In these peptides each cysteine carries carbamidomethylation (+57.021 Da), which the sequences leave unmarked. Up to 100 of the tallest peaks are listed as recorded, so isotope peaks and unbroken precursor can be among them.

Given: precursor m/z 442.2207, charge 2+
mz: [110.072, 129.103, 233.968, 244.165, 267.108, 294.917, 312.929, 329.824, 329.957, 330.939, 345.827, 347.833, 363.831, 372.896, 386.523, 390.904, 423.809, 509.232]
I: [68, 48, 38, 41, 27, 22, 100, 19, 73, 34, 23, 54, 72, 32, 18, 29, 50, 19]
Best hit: HEIEMPK, good, 95%
Formula: C38H62N10O12S | Calculated mass: 882.4269 Da | Precursor mass error: -0.1 ppm | Matched intensity: 26% | Cleavages seen: 3 of 6 | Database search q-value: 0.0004
Assigned peaks: 110.072 (imm H) | 129.103 (y(1)-18) | 244.165 (y(2)) | 267.108 (b(2)) | 509.232 (b(4))

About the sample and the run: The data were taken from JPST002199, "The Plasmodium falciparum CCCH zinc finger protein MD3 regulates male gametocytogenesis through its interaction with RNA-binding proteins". Conditions of this sample: organism: Plasmodium falciparum. Enzymatic digestion was performed using trypsin. Fragmented using HCD.